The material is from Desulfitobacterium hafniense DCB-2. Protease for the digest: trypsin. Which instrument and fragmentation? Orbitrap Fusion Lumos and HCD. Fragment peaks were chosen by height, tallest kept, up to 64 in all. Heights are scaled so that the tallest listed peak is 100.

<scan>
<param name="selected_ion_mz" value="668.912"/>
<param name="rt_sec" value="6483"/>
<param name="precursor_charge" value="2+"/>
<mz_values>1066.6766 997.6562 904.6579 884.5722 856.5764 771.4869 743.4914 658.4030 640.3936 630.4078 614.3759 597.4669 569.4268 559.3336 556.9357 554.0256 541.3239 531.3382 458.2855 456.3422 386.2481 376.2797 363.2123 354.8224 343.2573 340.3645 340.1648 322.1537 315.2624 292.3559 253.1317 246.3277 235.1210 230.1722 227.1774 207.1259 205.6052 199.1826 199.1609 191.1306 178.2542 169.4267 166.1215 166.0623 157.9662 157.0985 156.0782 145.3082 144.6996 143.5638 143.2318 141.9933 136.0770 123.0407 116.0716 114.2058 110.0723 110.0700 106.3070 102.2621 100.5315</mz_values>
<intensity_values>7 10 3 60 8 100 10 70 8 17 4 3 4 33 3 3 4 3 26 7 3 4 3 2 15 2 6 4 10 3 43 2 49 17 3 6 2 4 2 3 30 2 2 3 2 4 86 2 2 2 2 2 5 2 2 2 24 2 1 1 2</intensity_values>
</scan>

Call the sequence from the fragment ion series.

Precursor (2+) at m/z 668.912: neutral mass 1335.809 Da.

y ladder, starting at 19.018 for water plus a proton, read from the C-terminus:
y1 156.0782: +137.0604 = H
y2 253.1317: +97.0535 = P
y3 340.1648: +87.0331 = S
End of the y ladder to MH+: 996.65 = a gap of unknown composition

b-ion ladder, read starting at the N-terminus, from a single proton (1.007):
b1 343.2573: +342.2500 = L/I with the terminal +229.16
b2 458.2855: +115.0282 = D
b3 559.3336: +101.0481 = T
b4 658.4030: +99.0694 = V
b5 771.4869: +113.0839 = L/I
b6 884.5722: +113.0853 = L/I
b7 997.6562: +113.0840 = L/I
End of the b ladder to MH+ - H2O: 321.15 = a gap of unknown composition

We match the spectrum to [TMT6plex]-IDTVLLISPH, calculated mass 1335.796 Da. Telling L from I takes more than these masses.

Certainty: near certain
Annotated peaks: b5 = 771.49; y1 = 156.08; b4 = 658.40; b6 = 884.57; y2-H2O = 235.12; y2 = 253.13; b3 = 559.33; b2 = 458.29; imm H = 110.07; a4 = 630.41; tag ion = 230.17; b1 = 343.26; b7 = 997.66; a5 = 743.49; a1 = 315.26; a6 = 856.58; b4-H2O = 640.39; b8-H2O = 1066.68; y3 = 340.16; y3-H2O = 322.15; int(LL-CO) = 199.18; b3-H2O = 541.32; int(LL) = 227.18; a3 = 531.34